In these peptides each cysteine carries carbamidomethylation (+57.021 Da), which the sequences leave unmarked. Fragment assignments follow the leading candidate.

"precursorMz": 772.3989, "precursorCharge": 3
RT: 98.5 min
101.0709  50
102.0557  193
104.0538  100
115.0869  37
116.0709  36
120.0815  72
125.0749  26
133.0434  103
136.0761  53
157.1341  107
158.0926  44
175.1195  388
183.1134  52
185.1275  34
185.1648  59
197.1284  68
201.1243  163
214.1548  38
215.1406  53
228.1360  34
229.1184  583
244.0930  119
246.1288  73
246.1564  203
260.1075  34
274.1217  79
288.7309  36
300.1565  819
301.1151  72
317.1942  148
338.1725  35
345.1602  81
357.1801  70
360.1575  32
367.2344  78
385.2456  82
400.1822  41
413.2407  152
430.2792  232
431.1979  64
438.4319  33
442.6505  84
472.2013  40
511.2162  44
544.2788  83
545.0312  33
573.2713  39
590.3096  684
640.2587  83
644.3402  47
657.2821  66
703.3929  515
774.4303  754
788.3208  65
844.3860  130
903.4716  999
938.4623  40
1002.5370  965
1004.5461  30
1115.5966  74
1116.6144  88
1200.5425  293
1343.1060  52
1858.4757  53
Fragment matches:
| m/z | ion |
|---|---|
| 101.0709 | immonium Q |
| 102.0557 | immonium E |
| 104.0538 | immonium M |
| 133.0434 | immonium C(cam) |
| 157.1341 | internal AI-CO |
| 158.0926 | y1-NH3 |
| 175.1195 | y1 |
| 185.1275 | internal AI |
| 201.1243 | a2 |
| 228.1360 | internal LN |
| 229.1184 | b2 |
| 244.0930 | internal NE |
| 246.1288 | internal LC-CO |
| 246.1564 | y2 |
| 260.1075 | internal MQ |
| 274.1217 | internal LC |
| 300.1565 | b3 |
| 301.1151 | internal QGD |
| 317.1942 | y3 |
| 345.1602 | internal ALC |
| 357.1801 | internal LNE |
| 385.2456 | a4 |
| 400.1822 | internal GDLN |
| 413.2407 | b4 |
| 430.2792 | y4 |
| 431.1979 | internal DAIM |
| 472.2013 | internal DLNE |
| 544.2788 | b5 |
| 590.3096 | y5 |
| 703.3929 | y6 |
| 774.4303 | y7 |
| 844.3860 | b8 |
| 903.4716 | y8 |
| 1002.5370 | y9 |
Top hit: LDAIMQGDLNEIVEALCIAAR (0.99)
Mods: only the fixed ones | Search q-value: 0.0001 | Protein: Peptide chain release factor 1 (prfA, A0AA87NP85) | Order not fixed by the main ion series: L1-D2, Q6-D8, L9-I12

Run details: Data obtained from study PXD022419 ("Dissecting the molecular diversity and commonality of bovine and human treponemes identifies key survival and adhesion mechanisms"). Experimental condition: organism: Treponema sp. T19; material: cell pellet. Proteolysis was carried out with trypsin. Acquisition was done on Q Exactive.